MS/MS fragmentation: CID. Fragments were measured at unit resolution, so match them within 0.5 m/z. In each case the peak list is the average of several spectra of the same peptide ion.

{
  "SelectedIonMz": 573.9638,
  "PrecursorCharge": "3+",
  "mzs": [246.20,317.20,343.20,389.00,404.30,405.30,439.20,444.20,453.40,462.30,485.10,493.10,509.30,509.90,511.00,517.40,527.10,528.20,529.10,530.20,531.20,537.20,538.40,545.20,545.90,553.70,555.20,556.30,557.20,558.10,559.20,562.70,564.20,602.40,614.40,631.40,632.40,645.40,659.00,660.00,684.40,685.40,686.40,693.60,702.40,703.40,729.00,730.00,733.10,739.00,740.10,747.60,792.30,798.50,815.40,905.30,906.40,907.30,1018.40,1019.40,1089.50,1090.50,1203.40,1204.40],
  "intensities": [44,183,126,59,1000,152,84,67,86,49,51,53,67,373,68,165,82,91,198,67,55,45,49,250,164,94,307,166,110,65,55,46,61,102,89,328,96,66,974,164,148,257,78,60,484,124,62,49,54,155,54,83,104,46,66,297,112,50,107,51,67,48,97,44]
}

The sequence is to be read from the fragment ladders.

The 3+ precursor at m/z 573.9638 corresponds to a neutral mass of 1718.870 Da.

y ladder, starting at 19.018 for water plus a proton, read from the C-terminus:
y2 246.20: +227.18 = possibly A + R, or K/Q + V, or L/I + N (order not shown)
y3 317.20: +71.00 = A
y4 404.30: +87.10 = S
y5 517.40: +113.10 = L/I
y6 631.40: +114.00 = N
y8 815.40: +184.00 = possibly A + L/I, or P + S (order not shown)
From the end of the y ladder to the whole peptide (MH+): 904.48 = an open gap

b series, read from the N-terminus, beginning at a proton (1.007):
b 485.10: +484.09 = an open gap
b 645.40: +160.30 = possibly C + G (order not shown)
b 792.30: +146.90 = perhaps F, or M(+15.99)
b 905.30: +113.00 = L/I
b 1018.40: +113.10 = L/I
b 1089.50: +71.10 = A
b 1203.40: +113.90 = N

From these steps alone: [484.09 Da][160.30 Da][146.90 Da]LLANLSA[227.18 Da]. L is written for L/I.

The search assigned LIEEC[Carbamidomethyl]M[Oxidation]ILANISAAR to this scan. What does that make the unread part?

484.09 = LIEE (calculated 484.253)
160.30 = C[Carbamidomethyl] (calculated 160.031)
146.90 = M[Oxidation] (calculated 147.035)
227.18 = AR (calculated 227.138)
Its calculated mass is 1718.870 Da, and the precursor gives 1718.870.

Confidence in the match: 0.99
Ions assigned:
246.20: y2
317.20: y3
404.30: y4
405.30: y4 13C
444.20: b7-H2O++
453.40: b7++
485.10: b4
509.90: b8++
517.40: y5
538.40: y10++
545.20: b9++
602.40: b10++
614.40: y6-NH3
631.40: y6
632.40: y6 13C
645.40: b5
659.00: b11++
684.40: y7-H2O
685.40: y7-NH3
686.40: y7-NH3 13C
702.40: y7 or b12++
729.00: b13-H2O++
747.60: y13++
792.30: b6
798.50: y8-NH3
815.40: y8
905.30: b7
906.40: b7 13C
1018.40: b8
1019.40: b8 13C
1089.50: b9
1090.50: b9 13C
1203.40: b10
1204.40: b10 13C